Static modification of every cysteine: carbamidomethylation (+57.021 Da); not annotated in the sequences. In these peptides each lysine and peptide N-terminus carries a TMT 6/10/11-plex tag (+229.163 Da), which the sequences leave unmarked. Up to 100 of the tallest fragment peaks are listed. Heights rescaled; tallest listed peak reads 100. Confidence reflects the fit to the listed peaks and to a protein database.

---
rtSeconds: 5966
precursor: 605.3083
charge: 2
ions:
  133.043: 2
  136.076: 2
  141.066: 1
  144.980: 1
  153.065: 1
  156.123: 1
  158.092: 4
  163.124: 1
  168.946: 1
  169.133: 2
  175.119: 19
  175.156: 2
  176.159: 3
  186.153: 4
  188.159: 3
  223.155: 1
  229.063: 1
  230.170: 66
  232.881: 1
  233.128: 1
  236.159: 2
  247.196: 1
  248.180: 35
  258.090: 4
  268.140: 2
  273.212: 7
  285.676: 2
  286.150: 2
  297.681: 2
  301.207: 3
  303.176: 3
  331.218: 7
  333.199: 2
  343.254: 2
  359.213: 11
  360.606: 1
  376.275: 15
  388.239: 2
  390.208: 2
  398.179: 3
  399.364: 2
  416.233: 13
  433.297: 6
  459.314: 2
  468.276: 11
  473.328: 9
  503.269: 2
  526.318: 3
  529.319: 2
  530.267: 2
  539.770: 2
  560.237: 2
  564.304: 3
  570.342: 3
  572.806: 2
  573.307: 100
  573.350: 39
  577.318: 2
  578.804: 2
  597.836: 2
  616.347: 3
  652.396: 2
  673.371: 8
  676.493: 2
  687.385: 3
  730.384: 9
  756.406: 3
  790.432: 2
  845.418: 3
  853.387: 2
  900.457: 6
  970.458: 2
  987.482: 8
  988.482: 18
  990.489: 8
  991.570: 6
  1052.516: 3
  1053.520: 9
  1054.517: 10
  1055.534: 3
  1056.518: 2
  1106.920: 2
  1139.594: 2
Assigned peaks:
ion	m/z
y1+	175.119
y3+	303.176
y4+	390.208
b1+	301.207
b2+	416.233
b3+	529.319
b4+	616.347
b5+	673.371
y1-NH3+	158.092
y3-NH3+	286.150
y6-CH4SO+	530.267
y8-CH4SO+	730.384
b6-CH4SO+	756.406
b8-CH4SO+	900.457
a1+	273.212
a2+	388.239
precursor-CH4SO++	573.307
cleaved tag	230.170
Assignment: ADLSGM[+15.9949]SGAR
Conf.: 90%
Next best: none close
Elemental formula: C45[13C]4H85N14[15N]O18S | Theoretical neutral mass: 1208.6022 Da | Error: -0.1 ppm | Source protein: Leukocyte elastase inhibitor (SERPINB1, P30740) | Measured neutral mass: 1208.602 Da

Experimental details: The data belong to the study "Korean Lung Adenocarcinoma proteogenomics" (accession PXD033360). Sample source (organism): Homo sapiens. Recorded for this sample: material: lung tissue; clinical group: never-smoker lung adenocarcinoma without EGFR or ALK alteration; extract: tryptic peptides, high-pH reversed-phase fraction, global proteome; fraction: 14. Cleaved with trypsin. MS instrument: Q Exactive | fragmentation: HCD.